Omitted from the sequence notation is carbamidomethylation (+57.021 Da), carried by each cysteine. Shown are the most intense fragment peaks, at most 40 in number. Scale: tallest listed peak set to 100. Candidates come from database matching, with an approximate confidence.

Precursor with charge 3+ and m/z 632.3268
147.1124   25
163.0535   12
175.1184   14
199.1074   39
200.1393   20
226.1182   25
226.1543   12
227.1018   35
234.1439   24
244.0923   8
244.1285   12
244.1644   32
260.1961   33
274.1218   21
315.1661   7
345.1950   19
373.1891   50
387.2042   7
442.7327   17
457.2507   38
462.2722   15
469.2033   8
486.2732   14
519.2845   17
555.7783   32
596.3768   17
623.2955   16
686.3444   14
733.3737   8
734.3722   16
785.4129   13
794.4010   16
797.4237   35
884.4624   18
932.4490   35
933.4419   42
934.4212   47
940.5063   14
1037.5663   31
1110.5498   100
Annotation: 175.1184 is y1 +R, 457.2507 is y4 +QGP, 797.4237 is y7 +PKD, 884.4624 is y8 +S, 442.7327 is y8^2+, 1110.5498 is y10 +PE, 555.7783 is y10^2+, 200.1393 is b2 +AK, 315.1661 is b3 +D, 686.3444 is b7, 785.4129 is b8 +V, 226.1182 is internal-GSV-H2O, 244.1285 is internal-GSV
Putative peptide: AKDQGSVVPESPKDQGPR (confidence 0.90)
Chemical formula: C79H131N25O29; Theoretical neutral mass: 1893.9545 Da; Error: +2.2 ppm; Matched intensity: 36%; Bond coverage: 8 of 17; Measured neutral mass: 1893.959 Da

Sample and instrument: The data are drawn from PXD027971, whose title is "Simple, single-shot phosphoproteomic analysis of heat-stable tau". Organisms in this study: Macaca mulatta and Rattus norvegicus. Sample details: material: dorsolateral prefrontal cortex; time: 25.3 years of age; age group: aged; extract: heat-stable fraction, total lysate (unenriched). Digested with trypsin. Spectrometer: Q Exactive.